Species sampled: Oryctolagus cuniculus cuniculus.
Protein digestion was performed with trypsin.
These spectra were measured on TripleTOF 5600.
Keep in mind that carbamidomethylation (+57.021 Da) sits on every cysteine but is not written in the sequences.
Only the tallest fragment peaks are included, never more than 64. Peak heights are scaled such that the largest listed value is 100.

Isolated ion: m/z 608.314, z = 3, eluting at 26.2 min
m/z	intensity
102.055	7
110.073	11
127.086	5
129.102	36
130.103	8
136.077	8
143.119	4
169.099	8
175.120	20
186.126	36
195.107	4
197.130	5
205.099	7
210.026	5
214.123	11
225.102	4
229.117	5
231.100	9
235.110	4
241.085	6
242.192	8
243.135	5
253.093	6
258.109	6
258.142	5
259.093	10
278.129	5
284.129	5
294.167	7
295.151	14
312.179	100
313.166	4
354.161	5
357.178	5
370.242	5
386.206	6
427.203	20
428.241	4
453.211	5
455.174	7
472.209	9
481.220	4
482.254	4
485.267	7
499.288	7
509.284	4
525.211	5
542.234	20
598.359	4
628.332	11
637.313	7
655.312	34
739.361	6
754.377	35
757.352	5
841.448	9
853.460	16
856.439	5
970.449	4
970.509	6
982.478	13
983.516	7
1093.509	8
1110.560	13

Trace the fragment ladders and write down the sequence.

The precursor, m/z 608.314 with charge state 3+, has neutral mass 1821.920 Da.

y ions read from the C-terminal end; the starting point is water plus a proton (19.018):
y1 175.120: +156.102 = R
y2 312.179: +137.059 = H
y3 427.203: +115.024 = D
y4 542.234: +115.031 = D
y5 655.312: +113.078 = L/I
y6 754.377: +99.065 = V
y7 853.460: +99.083 = V
y9 1110.560: +257.100 = a gap, perhaps A + W, or C(+57.02) + P, or E + Q
End of the y ladder to MH+: 712.37 = residues left unassigned

From a start of one proton (1.007), the b ions read from the N-terminal end:
b2 214.123: +213.116 = a gap, perhaps G + R, or N + V
b4 472.209: +258.086 = a gap consistent with E + E
b? 841.448: +369.239 = residues left unassigned

b 472.209 plus y 1110.560 differs from the neutral mass plus two protons by 241.17 = a gap, perhaps K + L/I
b 841.448 plus y 1110.560 differs from the neutral mass plus two protons by 128.07 = Q
b 841.448 plus y 853.460 differs from the neutral mass plus two protons by 129.03 = E

Together the steps give {213.116}{258.086}{241.17}QEVVLDDHR, with each open stretch written as its mass. I and L are not distinguished.

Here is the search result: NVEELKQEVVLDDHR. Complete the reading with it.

- NV: calculated 213.111, observed 213.116
- EE: calculated 258.085, observed 258.086
- LK: calculated 241.179, observed 241.17
Whole peptide: calculated 1821.922 Da, measured 1821.920.

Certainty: firm
Assignments: immonium E = 102.055; immonium H = 110.073; y(1) = 175.120; a(2) = 186.126; y(3)-H2O++ = 205.099; b(2) = 214.123; internal VE = 229.117; internal EE-CO = 231.100; internal EL = 243.135; internal DH = 253.093; internal QE = 258.109; internal EE = 259.093; y(2)-H2O = 294.167; y(2)-NH3 = 295.151; y(2) = 312.179; internal QEV = 357.178; internal KQE = 386.206; y(3) = 427.203; b(4)-NH3 = 455.174; b(4) = 472.209; internal ELKQ = 499.288; y(4)-NH3 = 525.211; y(4) = 542.234; y(5)-H2O = 637.313; y(5) = 655.312; y(6) = 754.377; b(7) = 841.448; y(7) = 853.460; y(8) = 982.478; y(9)-NH3 = 1093.509; y(9) = 1110.560